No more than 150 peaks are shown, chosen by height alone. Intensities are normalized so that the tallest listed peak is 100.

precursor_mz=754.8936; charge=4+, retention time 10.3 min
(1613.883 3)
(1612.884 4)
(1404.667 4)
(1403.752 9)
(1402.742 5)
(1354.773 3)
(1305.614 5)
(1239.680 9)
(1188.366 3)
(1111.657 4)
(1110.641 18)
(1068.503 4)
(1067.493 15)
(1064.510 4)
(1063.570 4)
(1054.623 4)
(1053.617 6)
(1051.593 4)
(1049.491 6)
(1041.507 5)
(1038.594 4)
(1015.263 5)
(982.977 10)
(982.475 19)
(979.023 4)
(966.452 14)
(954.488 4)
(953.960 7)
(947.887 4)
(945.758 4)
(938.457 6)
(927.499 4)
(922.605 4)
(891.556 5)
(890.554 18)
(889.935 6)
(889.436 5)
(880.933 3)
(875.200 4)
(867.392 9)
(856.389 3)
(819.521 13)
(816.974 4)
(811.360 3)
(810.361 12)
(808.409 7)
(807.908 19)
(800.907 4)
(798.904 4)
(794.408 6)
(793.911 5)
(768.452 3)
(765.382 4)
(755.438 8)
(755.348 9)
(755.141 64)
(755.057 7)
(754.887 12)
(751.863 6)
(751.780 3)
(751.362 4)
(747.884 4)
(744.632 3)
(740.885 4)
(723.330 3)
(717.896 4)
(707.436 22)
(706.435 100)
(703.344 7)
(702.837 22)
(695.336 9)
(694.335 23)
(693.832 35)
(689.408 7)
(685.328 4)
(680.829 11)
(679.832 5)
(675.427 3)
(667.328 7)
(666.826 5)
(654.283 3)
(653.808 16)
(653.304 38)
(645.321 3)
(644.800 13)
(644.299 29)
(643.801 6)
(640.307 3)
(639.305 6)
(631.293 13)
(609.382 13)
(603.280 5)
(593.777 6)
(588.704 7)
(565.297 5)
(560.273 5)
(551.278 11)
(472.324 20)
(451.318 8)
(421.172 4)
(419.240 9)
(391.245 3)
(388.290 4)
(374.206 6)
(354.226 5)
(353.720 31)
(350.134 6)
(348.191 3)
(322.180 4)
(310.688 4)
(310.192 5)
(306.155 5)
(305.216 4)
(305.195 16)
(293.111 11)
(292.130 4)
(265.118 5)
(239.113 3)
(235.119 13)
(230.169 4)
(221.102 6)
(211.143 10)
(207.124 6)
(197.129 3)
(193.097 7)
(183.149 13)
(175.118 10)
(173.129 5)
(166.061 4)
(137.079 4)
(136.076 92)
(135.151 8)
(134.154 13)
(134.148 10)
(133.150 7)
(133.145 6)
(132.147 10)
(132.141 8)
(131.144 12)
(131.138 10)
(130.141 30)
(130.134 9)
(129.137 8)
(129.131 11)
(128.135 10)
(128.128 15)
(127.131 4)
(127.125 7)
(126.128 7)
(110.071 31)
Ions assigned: 110.07: imm(H); 126.13: reporter; 127.13: reporter; 127.13: reporter; 128.13: reporter; 128.14: reporter; 129.13: reporter; 129.14: reporter; 130.13: reporter; 130.14: reporter; 131.14: reporter; 131.14: reporter; 132.14: reporter; 132.15: reporter; 133.15: reporter; 133.15: reporter; 134.15: reporter; 134.15: reporter; 135.15: reporter; 136.08: imm(Y); 137.08: imm(Y) M+1; 175.12: y1; 183.15: int PI-CO; 197.13: int VP; 207.12: int PH-CO; 211.14: int PI; 221.10: int TH-H2O; 235.12: int PH; 239.11: int TH; 265.12: int YE-CO; 292.13: int GYA; 293.11: int YE; 305.20: y5^2+; 305.22: tag ion; 306.16: int PHA; 348.19: int YAL; 350.13: int YEG; 353.72: y6^2+; 374.21: int PIY; 419.24: int ALPH; 421.17: int EGYA; 472.32: y4; 551.28: b2; 560.27: int PIYEG; 593.78: b9-H2O^2+; 609.38: y5; 644.30: b10-H2O^2+; 644.80: b10-H2O^2+ M+1; 653.30: b10^2+; 653.81: b10^2+ M+1; 689.41: y6-NH3; 693.83: b11-H2O^2+; 694.34: b11-H2O^2+ M+1; 702.84: b11^2+; 703.34: b11^2+ M+1; 706.44: y6; 707.44: y6 M+1; 723.33: int PIYEGY; 751.36: b12^2+; 751.86: b12^2+ M+1; 754.89: parent^4+; 798.90: b13-H2O^2+; 807.91: b13^2+; 808.41: b13^2+ M+1; 810.36: b5; 811.36: b5 M+1; 819.52: y7; 867.39: b6; 889.44: b14^2+; 889.94: b14^2+ M+1; 890.55: y8; 891.56: y8 M+1; 938.46: a7; 953.96: b15^2+; 966.45: b7; 982.48: b16^2+; 982.98: b16^2+ M+1; 1049.49: b8-H2O; 1053.62: y9; 1054.62: y9 M+1; 1067.49: b8; 1068.50: b8 M+1; 1110.64: y10; 1239.68: y11; 1305.61: b10; 1402.74: y12; 1403.75: y12 M+1; 1404.67: b11; 1612.88: y14; 1613.88: y14 M+1
Best candidate: (tmtpro)-MDSGDGVTHTVPIYEGYALPHAILR
Reliability: 99%
Modified residues: a TMTpro tag on the N-terminus
Elemental formula: C129[13C]7H211N33[15N]2O40S
Monoisotopic mass: 3015.5449 Da
Intensity explained: 76%
Cleavages seen: 18 of 24

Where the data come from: The sample was sourced from Homo sapiens. Sample conditions: run type: fraction series; material: spinal cord tissue; extract: high-pH reversed-phase peptide fraction; fraction: 86. Peptides were generated by digestion with trypsin. Instrument = Orbitrap Astral; fragmentation = HCD.